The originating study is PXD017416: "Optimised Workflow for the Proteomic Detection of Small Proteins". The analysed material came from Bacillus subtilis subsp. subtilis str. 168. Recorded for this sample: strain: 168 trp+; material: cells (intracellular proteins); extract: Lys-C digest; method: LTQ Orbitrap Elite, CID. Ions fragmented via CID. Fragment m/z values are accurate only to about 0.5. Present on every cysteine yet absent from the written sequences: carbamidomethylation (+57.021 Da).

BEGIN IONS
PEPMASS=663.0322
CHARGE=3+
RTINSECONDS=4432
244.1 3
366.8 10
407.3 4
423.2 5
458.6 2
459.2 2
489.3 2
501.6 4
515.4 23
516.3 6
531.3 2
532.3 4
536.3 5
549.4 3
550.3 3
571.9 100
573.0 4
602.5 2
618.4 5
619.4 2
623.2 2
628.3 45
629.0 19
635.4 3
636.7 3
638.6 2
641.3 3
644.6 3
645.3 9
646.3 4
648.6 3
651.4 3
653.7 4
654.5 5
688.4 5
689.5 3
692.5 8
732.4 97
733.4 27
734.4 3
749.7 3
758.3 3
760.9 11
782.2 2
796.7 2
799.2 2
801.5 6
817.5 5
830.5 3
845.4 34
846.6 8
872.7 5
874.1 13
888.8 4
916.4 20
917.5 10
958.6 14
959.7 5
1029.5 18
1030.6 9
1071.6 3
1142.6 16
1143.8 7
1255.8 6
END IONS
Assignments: 571.9 is b10++, 732.4 is y6, 628.3 is b11++, 845.4 is y7, 733.4 is y6 isotope, 515.4 is b9++, 916.4 is b8, 1029.5 is b9, 1142.6 is b10, 958.6 is y8, 366.8 is y6++, 917.5 is b8 isotope, 645.3 is y5, 1030.6 is b9 isotope, 846.6 is y7 isotope, 1143.8 is b10 isotope, 1255.8 is b11, 801.5 is b7, 959.7 is y8 isotope, 536.3 is y9++, 646.3 is y5 isotope, 1071.6 is y9, 531.3 is y4
Sequences that fit:
* GVYPWTPN(+0.98)ILLSNRSLR	50%